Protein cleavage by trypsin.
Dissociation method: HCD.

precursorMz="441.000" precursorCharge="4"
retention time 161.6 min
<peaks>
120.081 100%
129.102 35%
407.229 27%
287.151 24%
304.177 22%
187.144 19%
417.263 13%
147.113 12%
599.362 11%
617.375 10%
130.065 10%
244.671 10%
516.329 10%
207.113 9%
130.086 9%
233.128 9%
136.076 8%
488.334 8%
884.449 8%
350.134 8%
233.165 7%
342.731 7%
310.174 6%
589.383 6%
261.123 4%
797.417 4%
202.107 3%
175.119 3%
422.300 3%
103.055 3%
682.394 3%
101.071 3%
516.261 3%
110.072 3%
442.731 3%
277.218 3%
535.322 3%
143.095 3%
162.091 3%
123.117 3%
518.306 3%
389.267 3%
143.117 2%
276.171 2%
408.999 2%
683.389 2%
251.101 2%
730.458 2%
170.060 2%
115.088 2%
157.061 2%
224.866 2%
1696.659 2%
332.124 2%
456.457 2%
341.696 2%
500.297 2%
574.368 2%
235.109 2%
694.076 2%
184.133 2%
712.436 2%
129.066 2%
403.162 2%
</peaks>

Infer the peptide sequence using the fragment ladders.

The precursor has m/z 441.000 and charge 4+, which gives a neutral mass of 1759.971 Da.

y ladder, starting at 19.018 for water plus a proton, read from the C-terminus:
y1 147.113: +128.095 = K
y2 310.174: +163.061 = Y
y3 407.229: +97.055 = P
y4 535.322: +128.093 = K
y5 682.394: +147.072 = F
y6 797.417: +115.023 = D
y7 884.449: +87.032 = S
Intact peptide (MH+) less the final y ion: 876.53 = an open gap

b series, read from the N-terminus, beginning at a proton (1.007):
b2 304.177: +303.170 = maybe F + R; order not shown
b3 417.263: +113.086 = L/I
b4 516.329: +99.066 = V
b5 617.375: +101.046 = T
b6 730.458: +113.083 = L/I

Given the precursor mass, the b ion at 730.458 and the y ion at 884.449 break bonds that are 147.08 apart: F

Together the steps give [303.170 Da]LVTLFSDFKPYK, with each open stretch written as its mass. Any L could be I.

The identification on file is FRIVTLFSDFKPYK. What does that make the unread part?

303.170: FR, 303.170 by calculation
The whole peptide comes to 1759.966 Da, against 1759.971 measured.

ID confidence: 99%
Peak identities:
| m/z | ion |
|---|---|
| 120.081 | imm. F |
| 129.102 | y(1)-H2O |
| 407.229 | y(3) |
| 287.151 | b(2)-NH3 |
| 304.177 | b(2) |
| 417.263 | b(3) |
| 147.113 | y(1) |
| 599.362 | b(5)-H2O |
| 617.375 | b(5) |
| 516.329 | b(4) |
| 207.113 | FS-CO internal |
| 130.086 | y(1)-NH3 |
| 233.128 | PY-CO internal |
| 136.076 | imm. Y |
| 488.334 | a(4) |
| 884.449 | y(7) |
| 350.134 | FSD internal |
| 310.174 | y(2) |
| 589.383 | a(5) |
| 261.123 | PY internal |
| 797.417 | y(6) |
| 682.394 | y(5) |
| 516.261 | y(8)++ |
| 442.731 | y(7)++ |
| 535.322 | y(4) |
| 389.267 | a(3) |
| 276.171 | FK internal |
| 730.458 | b(6) |
| 332.124 | FSD-H2O internal |
| 341.696 | y(5)++ |
| 235.109 | FS internal |
| 712.436 | b(6)-H2O |